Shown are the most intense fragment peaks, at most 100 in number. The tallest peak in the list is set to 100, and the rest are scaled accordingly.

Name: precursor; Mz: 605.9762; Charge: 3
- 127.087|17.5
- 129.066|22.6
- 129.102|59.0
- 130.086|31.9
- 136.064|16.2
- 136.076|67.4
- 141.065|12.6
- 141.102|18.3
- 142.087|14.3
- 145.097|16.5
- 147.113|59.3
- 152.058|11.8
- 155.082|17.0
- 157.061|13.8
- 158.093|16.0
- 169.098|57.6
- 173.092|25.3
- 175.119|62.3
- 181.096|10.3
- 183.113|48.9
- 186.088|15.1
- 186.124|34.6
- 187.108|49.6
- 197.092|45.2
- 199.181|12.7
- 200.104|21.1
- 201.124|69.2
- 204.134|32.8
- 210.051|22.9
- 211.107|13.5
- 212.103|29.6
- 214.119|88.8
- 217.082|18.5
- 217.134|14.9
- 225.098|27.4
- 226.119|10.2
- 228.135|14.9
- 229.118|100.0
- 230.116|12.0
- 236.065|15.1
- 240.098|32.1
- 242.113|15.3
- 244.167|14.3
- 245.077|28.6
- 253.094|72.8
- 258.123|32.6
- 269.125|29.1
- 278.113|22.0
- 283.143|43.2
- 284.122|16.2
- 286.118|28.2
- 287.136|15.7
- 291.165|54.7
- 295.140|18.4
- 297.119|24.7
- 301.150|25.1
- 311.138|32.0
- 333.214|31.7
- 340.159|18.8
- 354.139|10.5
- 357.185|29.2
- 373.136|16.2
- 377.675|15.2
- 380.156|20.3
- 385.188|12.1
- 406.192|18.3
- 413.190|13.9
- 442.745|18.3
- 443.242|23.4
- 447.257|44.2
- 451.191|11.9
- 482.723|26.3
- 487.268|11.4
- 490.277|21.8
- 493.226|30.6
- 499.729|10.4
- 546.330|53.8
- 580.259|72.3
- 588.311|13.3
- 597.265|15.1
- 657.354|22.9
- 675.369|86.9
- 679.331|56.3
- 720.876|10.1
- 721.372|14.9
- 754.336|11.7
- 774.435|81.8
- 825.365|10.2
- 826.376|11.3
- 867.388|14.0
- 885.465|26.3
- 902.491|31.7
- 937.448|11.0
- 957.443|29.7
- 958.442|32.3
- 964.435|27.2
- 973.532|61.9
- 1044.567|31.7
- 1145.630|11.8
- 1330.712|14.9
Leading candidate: LDEQGGATAAQVEVNK[Carboxymethyl]K (0.75)
Fragment assignments:
y1-H2O+ 129.102
y1-NH3+ 130.086
y1+ 147.113
internal-GGA 186.088
a2+ 201.124
b2-H2O+ 211.107
internal-GAT-H2O 212.103
b2+ 229.118
internal-GAT 230.116
internal-GGAT 287.136
internal-GATA 301.150
y2+ 333.214
internal-DEQ 373.136
y7-H2O++ 442.745
y7-NH3++ 443.242
y3+ 447.257
y8++ 487.268
y4+ 546.330
y5-H2O+ 657.354
y5+ 675.369
y14-H2O++ 720.876
y14-NH3++ 721.372
b8-H2O+ 754.336
y6+ 774.435
b9-H2O+ 825.365
y7-NH3+ 885.465
y7+ 902.491
y8+ 973.532
y9+ 1044.567
y10+ 1145.630
y13+ 1330.712

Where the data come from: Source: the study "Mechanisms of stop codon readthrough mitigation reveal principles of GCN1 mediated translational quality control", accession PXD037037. The study covers Caenorhabditis elegans and Homo sapiens. Worm lysates were used for GFP-Trap or UV-crosslinked biotinylated-probe mRNA pull-down. Bound proteins were digested on-bead with the iST kit (trypsin) and measured label-free on a Q Exactive HF. The proteins were cleaved with trypsin. Mass spectrometer Q Exactive HF, fragmentation HCD.